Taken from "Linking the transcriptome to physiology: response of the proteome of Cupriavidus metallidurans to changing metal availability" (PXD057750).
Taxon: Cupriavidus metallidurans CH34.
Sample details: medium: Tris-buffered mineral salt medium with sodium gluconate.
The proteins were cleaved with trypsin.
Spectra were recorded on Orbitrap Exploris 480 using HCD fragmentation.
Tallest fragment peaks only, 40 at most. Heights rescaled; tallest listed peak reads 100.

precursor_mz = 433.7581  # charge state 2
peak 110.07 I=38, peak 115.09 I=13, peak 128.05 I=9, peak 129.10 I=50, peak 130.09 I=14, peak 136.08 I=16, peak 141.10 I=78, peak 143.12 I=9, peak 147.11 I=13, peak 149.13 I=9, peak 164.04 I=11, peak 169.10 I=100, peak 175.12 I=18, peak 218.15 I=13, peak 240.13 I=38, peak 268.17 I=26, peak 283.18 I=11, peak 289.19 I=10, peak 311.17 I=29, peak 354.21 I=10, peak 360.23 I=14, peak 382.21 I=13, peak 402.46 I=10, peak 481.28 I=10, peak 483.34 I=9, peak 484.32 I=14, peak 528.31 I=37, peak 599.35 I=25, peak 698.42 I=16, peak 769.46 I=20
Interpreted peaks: 129.10: y(1)-H2O, 130.09: y(1)-NH3, 141.10: a(2), 147.11: y(1), 169.10: b(2), 218.15: y(2), 240.13: int APA, 268.17: b(3), 289.19: y(3), 311.17: int APAA, 360.23: y(4), 382.21: int PAAAA, 528.31: y(6), 599.35: y(7), 698.42: y(8), 769.46: y(9)
Proposed peptide: PAVAPAAAAK, very strong
Mods: none | Formula: C39H67N11O11 | Backbone bonds with an ion: 8 of 9 | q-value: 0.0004 | Termini: one end was not made by the enzyme